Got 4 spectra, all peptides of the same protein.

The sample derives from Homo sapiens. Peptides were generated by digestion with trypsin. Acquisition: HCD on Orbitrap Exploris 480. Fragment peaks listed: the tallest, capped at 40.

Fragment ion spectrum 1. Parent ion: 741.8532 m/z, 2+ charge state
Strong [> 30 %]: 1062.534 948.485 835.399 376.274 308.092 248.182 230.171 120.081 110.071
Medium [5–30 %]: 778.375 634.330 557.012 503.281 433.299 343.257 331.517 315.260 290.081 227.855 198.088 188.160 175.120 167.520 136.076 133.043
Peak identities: 308.092 is y2 | 343.257 is b1 | 503.281 is b2 | 634.330 is b3 | 778.375 is b5 | 835.399 is b6 | 948.485 is b7 | 1062.534 is b8 | 290.081 is y2-H2O | 315.260 is a1 | 133.043 is Imm-C(cam) | 230.171 is cleaved tag
Call: [+229.1629]-LC[+57.0215]MGSGLNLC[+57.0215]E, 0.99

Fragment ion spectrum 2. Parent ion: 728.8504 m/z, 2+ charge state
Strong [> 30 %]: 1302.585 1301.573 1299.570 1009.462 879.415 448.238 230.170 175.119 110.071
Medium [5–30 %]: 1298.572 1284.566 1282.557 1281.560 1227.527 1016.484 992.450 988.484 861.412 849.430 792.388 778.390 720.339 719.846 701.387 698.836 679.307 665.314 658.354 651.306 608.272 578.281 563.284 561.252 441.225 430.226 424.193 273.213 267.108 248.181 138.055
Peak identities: 175.119 is y1 | 441.225 is y3 | 578.281 is y4 | 665.314 is y5 | 778.390 is y6 | 849.430 is y7 | 1009.462 is y8 | 448.238 is b1 | 608.272 is b2 | 679.307 is b3 | 792.388 is b4 | 879.415 is b5 | 1016.484 is b6 | 424.193 is y3-NH3 | 561.252 is y4-NH3 | 992.450 is y8-NH3 | 861.412 is b5-H2O | 651.306 is a3 | 988.484 is a6 | 719.846 is precursor-H2O++ | 720.339 is precursor-NH3++ | 267.108 is internal-HE | 110.071 is Imm-H | 230.170 is cleaved tag
Call: [+229.1629]-W[+31.9898]C[+57.0215]ALSHHER, 0.90

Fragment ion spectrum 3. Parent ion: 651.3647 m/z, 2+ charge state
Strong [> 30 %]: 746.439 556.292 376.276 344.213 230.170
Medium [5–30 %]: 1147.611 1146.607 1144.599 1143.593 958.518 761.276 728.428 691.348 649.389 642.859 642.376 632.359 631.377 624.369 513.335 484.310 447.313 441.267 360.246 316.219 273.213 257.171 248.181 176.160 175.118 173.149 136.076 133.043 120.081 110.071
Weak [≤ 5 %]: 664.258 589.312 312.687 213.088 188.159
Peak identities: 376.276 is y1 | 447.313 is y2 | 649.389 is y3 | 746.439 is y4 | 958.518 is y6 | 344.213 is b1 | 441.267 is b2 | 556.292 is b3 | 631.377 is y3-H2O | 632.359 is y3-NH3 | 728.428 is y4-H2O | 316.219 is a1 | 642.859 is precursor-NH3++ | 213.088 is internal-PD | 230.170 is cleaved tag
Call: [+229.1629]-NPDPW[+15.9949]AK[+229.1629], 0.90

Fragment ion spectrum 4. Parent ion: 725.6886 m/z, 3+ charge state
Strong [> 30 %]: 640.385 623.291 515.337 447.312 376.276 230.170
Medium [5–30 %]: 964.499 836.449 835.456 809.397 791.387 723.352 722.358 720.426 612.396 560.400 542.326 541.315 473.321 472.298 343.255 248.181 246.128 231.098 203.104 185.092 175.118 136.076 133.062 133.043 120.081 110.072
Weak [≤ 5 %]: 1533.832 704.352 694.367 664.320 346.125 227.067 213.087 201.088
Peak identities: 376.276 is y1 | 447.312 is y2 | 560.400 is y3 | 720.426 is y4 | 835.456 is y5 | 964.499 is y6 | 343.255 is b1 | 472.298 is b2 | 623.291 is b3 | 722.358 is b4 | 809.397 is b5 | 704.352 is b4-H2O | 791.387 is b5-H2O | 694.367 is a4 | 185.092 is internal-TT-H2O | 201.088 is internal-AE | 203.104 is internal-TT | 213.087 is internal-ET-H2O | 231.098 is internal-ET | 346.125 is internal-TED | 133.043 is Imm-C(cam) | 230.170 is cleaved tag
Call: [+229.1629]-IEC[+47.9847]VSAETTEDC[+57.0215]IAK[+229.1629], 0.90

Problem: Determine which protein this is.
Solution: Serotransferrin (TF, P02787).

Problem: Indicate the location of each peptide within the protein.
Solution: WCALSHHER (363-371), IECVSAETTEDCIAK (385-399), LCMGSGLNLCE (516-526), NPDPWAK (565-571).

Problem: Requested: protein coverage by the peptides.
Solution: Coverage 6% (42/698 residues).